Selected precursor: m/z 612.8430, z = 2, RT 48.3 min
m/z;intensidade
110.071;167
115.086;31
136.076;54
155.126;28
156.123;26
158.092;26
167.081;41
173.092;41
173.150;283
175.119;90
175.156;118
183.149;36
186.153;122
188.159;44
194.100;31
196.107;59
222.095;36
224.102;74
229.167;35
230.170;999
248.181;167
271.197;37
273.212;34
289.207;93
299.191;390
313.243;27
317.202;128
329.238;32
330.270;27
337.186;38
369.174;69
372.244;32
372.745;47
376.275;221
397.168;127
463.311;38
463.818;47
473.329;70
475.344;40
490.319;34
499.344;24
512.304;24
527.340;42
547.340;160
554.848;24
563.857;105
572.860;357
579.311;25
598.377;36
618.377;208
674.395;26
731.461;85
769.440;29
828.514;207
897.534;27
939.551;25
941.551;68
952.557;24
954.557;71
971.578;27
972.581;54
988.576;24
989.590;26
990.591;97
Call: (+229.16)-S(+79.97)PLAGNK(+229.16) (secure)
Elemental formula: C45[13C]8H92N11[15N]2O17P | Theoretical neutral mass: 1223.6681 Da | Error: +2.7 ppm | Bonds covered: 6 of 6 | Organism: Homo sapiens | Measured neutral mass: 1223.671 Da | Order not fixed by the main ion series: none
What each peak is: 230.17 (whole tag) | 369.17 (a(1)) | 376.28 (y(1)) | 397.17 (b(1)) | 490.32 (y(2)) | 547.34 (y(3)) | 563.86 (precursor-H3PO4^2+) | 579.31 (a(3)) | 618.38 (y(4)) | 731.46 (y(5)) | 828.51 (y(6))

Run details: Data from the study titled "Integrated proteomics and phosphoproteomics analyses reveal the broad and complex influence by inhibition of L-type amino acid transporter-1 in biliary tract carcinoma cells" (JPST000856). Origin (species): Homo sapiens. Sample conditions: strain: HuCCT1; material: biliary tract cancer cells; extract: IMAC phosphopeptide enrichment. The peptides come from proteins digested with trypsin. Acquisition was done on Q Exactive.